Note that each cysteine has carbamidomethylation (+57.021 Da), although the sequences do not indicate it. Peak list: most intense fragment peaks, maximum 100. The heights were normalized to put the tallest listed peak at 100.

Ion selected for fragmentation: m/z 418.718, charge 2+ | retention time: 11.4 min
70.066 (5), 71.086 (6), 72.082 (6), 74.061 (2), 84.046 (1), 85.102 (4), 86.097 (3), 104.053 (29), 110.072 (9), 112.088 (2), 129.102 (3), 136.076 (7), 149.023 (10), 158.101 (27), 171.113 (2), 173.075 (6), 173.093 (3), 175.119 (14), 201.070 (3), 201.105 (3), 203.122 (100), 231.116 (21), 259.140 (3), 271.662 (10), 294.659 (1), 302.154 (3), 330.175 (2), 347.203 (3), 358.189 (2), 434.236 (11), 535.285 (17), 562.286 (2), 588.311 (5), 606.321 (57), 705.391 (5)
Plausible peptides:
* MVATSATR | confident
Elemental formula: C33H61N11O12S
Matched intensity: 74%
Backbone bonds with an ion: 6 of 7
Organism: Frankia alni
Observed mass: 835.421 Da
Residues the ladder does not order: A6-T7
Interpreted peaks: 72.08 (immonium V) | 74.06 (immonium T) | 104.05 (immonium M) | 112.09 (immonium R-NH3) | 171.11 (internal VA) | 173.09 (internal AT) | 175.12 (y1) | 203.12 (a2) | 231.12 (b2) | 259.14 (y2-NH3) | 294.66 (y6-H2O²⁺) | 302.15 (b3) | 330.18 (y3-NH3) | 347.20 (y3) | 434.24 (y4) | 535.29 (y5) | 588.31 (y6-H2O) | 606.32 (y6) | 705.39 (y7)

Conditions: Material from Frankia alni ACN14a was analysed. The proteins were cleaved with trypsin. MS used: Q Exactive.